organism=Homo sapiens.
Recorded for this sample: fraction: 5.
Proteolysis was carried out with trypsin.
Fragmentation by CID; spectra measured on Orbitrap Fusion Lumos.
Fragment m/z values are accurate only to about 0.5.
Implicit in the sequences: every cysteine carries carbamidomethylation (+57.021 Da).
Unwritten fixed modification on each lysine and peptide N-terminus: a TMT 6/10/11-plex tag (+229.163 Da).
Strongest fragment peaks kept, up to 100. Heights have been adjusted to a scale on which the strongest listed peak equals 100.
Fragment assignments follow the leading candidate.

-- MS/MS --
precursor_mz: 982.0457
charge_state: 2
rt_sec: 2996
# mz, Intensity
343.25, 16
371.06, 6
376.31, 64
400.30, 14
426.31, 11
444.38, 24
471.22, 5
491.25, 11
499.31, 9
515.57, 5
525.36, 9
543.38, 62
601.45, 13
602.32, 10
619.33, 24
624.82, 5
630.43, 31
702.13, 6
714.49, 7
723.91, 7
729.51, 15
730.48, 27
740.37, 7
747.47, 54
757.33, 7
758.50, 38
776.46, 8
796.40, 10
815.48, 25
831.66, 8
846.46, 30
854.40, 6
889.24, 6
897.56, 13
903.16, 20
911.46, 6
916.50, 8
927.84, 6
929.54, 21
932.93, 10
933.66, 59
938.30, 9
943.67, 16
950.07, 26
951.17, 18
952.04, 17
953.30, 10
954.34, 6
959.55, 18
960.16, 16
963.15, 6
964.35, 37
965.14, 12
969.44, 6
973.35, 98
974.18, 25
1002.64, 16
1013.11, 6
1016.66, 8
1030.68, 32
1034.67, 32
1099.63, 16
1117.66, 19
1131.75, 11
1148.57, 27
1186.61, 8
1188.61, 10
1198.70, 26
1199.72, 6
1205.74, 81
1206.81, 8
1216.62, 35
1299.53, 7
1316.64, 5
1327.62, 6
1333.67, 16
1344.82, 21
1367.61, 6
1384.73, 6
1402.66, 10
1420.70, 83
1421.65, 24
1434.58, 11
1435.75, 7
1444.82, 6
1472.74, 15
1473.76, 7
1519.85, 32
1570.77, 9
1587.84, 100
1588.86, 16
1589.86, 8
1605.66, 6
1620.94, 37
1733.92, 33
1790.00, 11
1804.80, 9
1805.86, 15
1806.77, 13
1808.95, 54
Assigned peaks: [(376.31, "y(1)+ +K"), (491.25, "y(2)+ +D"), (619.33, "y(3)+ +Q"), (747.47, "y(4)+ +Q"), (846.46, "y(5)+ +V"), (933.66, "y(6)+ +S"), (1034.67, "y(7)+ +T"), (1148.57, "y(8)+ +N"), (1205.74, "y(9)+ +G"), (1333.67, "y(10)+ +Q"), (1420.70, "y(11)+ +S"), (1519.85, "y(12)+ +V"), (1620.94, "y(13)+ +T"), (343.25, "b(1)+ +L"), (444.38, "b(2)+ +T"), (543.38, "b(3)+ +V"), (630.43, "b(4)+ +S"), (758.50, "b(5)+ +Q"), (815.48, "b(6)+ +G"), (929.54, "b(7)+ +N"), (1030.68, "b(8)+ +T"), (1117.66, "b(9)+ +S"), (1216.62, "b(10)+ +V"), (1344.82, "b(11)+ +Q"), (1472.74, "b(12)+ +Q"), (1587.84, "b(13)+ +D"), (601.45, "y(3)-H2O+"), (729.51, "y(4)-H2O+"), (916.50, "y(6)-NH3+"), (1016.66, "y(7)-H2O+"), (1402.66, "y(11)-H2O+"), (426.31, "b(2)-H2O+"), (525.36, "b(3)-H2O+"), (740.37, "b(5)-H2O+"), (911.46, "b(7)-H2O+"), (1099.63, "b(9)-H2O+"), (1198.70, "b(10)-H2O+"), (1327.62, "b(11)-NH3+"), (1570.77, "b(13)-NH3+"), (515.57, "a(3)+"), (1002.64, "a(8)+"), (1444.82, "a(12)+"), (730.48, "a(5)+ or y(4)-NH3+"), (973.35, "p-H2O++"), (1206.81, "y(9)+ M+1"), (1421.65, "y(11)+ M+1"), (1473.76, "b(12)+ M+1"), (1588.86, "b(13)+ M+1")]
Candidate: LTVSQGNTSVQQDK
Conf.: 99%
PTMs: only the fixed ones | Monoisotopic mass: 1962.0788 Da | Share of listed intensity explained: 68% | Cleavages seen: 13 of 13 | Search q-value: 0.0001 | Residues whose order the peaks leave open: none